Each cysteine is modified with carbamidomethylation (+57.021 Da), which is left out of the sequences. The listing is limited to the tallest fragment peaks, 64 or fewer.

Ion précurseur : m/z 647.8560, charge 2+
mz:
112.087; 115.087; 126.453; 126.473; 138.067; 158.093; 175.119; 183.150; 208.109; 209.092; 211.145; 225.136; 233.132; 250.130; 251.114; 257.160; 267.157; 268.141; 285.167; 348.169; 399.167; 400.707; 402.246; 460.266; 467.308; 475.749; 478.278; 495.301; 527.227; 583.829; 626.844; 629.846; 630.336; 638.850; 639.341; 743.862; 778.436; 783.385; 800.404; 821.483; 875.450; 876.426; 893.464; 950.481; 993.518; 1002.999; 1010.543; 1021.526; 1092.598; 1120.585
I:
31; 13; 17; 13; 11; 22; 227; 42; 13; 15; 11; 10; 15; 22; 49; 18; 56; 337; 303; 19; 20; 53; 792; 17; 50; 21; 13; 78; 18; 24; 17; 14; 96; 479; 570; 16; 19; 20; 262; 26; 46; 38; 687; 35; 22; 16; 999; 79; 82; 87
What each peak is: 175.119 [y1]; 402.246 [y4]; 800.404 [y7]; 400.707 [y7^2+]; 1010.543 [y9]; 583.829 [y10^2+]; 285.167 [b2]; 495.301 [b4]; 778.436 [b6]; 893.464 [b7]; 950.481 [b8]; 475.749 [b8^2+]; 1021.526 [b9]; 1120.585 [b10]; 158.093 [y1-NH3]; 257.160 [y2-NH3]; 783.385 [y7-NH3]; 993.518 [y9-NH3]; 267.157 [b2-H2O]; 268.141 [b2-NH3]; 478.278 [b4-NH3]; 875.450 [b7-H2O]; 876.426 [b7-NH3]; 467.308 [a4]; 1092.598 [a10]; 638.850 [precursor-H2O^2+]; 639.341 [precursor-NH3^2+]; 183.150 [internal-PI-CO]; 211.145 [internal-PI]; 399.167 [internal-PWD]; 527.227 [internal-PWDGA]; 112.087 [imm. R-NH3]
Candidate: QRPIPWDGAVR [confident]
Monoisotopic mass: 1293.6942 Da
Error: +2.5 ppm
Bond coverage: 8 of 10
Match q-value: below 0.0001
Protein: V-type proton ATPase subunit H (SMACR_04272, A0A8S9A232)
Taxon: Sordaria macrospora
Measured neutral mass: 1293.697 Da
Order taken from the database: P3-I4, P5-W6

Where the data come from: Sample organism: Sordaria macrospora. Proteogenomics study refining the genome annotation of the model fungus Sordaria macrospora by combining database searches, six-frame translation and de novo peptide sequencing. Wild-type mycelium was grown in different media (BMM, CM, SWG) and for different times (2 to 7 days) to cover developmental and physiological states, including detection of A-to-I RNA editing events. Sample conditions: strain: R19027 (wild type); genotype: wild type; genome: PRJNA391581; material: mycelium; time: 7 days; medium: BMM liquid medium; method: trypsin digestion, pH 8. The enzyme used for digestion was trypsin.